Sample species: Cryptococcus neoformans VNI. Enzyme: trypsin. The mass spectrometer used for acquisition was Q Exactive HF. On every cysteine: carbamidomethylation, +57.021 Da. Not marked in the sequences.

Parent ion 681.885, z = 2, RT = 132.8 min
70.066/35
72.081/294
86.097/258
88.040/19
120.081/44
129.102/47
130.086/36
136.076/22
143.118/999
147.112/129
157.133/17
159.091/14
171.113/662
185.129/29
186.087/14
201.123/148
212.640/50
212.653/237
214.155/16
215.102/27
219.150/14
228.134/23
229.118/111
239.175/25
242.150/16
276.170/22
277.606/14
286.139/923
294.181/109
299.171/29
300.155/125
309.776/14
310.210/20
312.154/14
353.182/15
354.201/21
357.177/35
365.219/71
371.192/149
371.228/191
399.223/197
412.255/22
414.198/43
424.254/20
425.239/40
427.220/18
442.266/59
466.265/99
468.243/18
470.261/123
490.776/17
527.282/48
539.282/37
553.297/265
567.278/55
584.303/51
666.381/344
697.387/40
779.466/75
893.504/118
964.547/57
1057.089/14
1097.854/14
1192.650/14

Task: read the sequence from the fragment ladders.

The 2+ precursor ion, m/z 681.885, has neutral mass 1361.755 Da.

Starting from water plus a proton (19.018), the y series reads from the C-terminus:
y1 147.112: +128.094 = K
y2 294.181: +147.069 = F
y3 365.219: +71.038 = A
y4 466.265: +101.046 = T
y5 553.297: +87.032 = S
y6 666.381: +113.084 = L/I
y7 779.466: +113.085 = L/I
y8 893.504: +114.038 = N
y9 964.547: +71.043 = A
y11 1192.650: +228.103 = a gap that could be D + L/I, or E + V, or M + P, or N + N
What remains between the final y ion and the whole peptide (MH+)? 170.11 = a gap that could be A + V, or G + L/I

Reading from the N-terminal end, the b series starts at a proton (1.007):
b2 171.113: +170.106 = a gap that could be A + V, or G + L/I
b3 286.139: +115.026 = D
b4 399.223: +113.084 = L/I
b5 470.261: +71.038 = A
b6 584.303: +114.042 = N
b7 697.387: +113.084 = L/I

These singly charged ions give only part of the sequence: (170.106 Da)DLANLLSTAFK. Any L could be I.

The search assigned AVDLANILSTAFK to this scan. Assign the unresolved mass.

- AV: calculated 170.106, observed 170.106
Whole peptide: calculated 1361.755 Da, measured 1361.755.

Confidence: 0.99
Assignments:
147.112 → y1
294.181 → y2
365.219 → y3
466.265 → y4
553.297 → y5
666.381 → y6
779.466 → y7
893.504 → y8
964.547 → y9
1192.650 → y11
171.113 → b2
286.139 → b3
399.223 → b4
470.261 → b5
584.303 → b6
697.387 → b7
129.102 → y1-18
130.086 → y1-17
276.170 → y2-18
567.278 → b6-17
143.118 → a2
371.228 → a4
442.266 → a5
157.133 → int LA-28
185.129 → int LA
186.087 → int AN
201.123 → int LS
215.102 → int VD
228.134 → int NI
229.118 → int DL
299.171 → int LAN
300.155 → int DLA
412.255 → int LANI
414.198 → int DLAN
72.081 → immonium V
86.097 → immonium L/I
88.040 → immonium D
120.081 → immonium F